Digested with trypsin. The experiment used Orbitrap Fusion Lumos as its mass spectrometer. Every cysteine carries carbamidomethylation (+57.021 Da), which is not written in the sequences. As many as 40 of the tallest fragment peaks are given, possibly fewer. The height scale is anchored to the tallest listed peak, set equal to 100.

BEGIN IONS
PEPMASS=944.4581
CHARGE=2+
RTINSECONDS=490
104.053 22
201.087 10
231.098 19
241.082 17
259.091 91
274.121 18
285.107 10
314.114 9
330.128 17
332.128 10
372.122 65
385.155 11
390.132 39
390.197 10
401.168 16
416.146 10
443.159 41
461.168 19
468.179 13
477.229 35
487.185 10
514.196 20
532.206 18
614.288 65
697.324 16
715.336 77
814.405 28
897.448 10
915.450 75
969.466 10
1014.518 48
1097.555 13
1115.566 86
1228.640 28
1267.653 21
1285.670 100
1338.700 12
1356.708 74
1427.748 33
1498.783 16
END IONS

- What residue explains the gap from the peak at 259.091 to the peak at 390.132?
  Difference 131.041, in line with methionine (M) (residue mass 131.040).

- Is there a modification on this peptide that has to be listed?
  Modifications to report: none.

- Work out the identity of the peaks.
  [(390.197, "y3"), (477.229, "y4"), (614.288, "y5"), (715.336, "y6"), (814.405, "y7"), (915.450, "y8"), (1014.518, "y9"), (1115.566, "y10"), (1228.640, "y11"), (1285.670, "y12"), (1356.708, "y13"), (1427.748, "y14"), (1498.783, "y15"), (259.091, "b2"), (390.132, "b3"), (461.168, "b4"), (532.206, "b5"), (697.324, "y6-H2O"), (897.448, "y8-H2O"), (1097.555, "y10-H2O"), (1267.653, "y12-H2O"), (1338.700, "y13-H2O"), (241.082, "b2-H2O"), (372.122, "b3-H2O"), (443.159, "b4-H2O"), (514.196, "b5-H2O"), (231.098, "a2"), (274.121, "MAA internal"), (314.114, "EMA-H2O internal"), (332.128, "EMA internal"), (468.179, "HSNE internal"), (104.053, "Imm-M")]

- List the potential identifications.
  EEMAAAGLTVTVTHSNEK (confidence 0.99)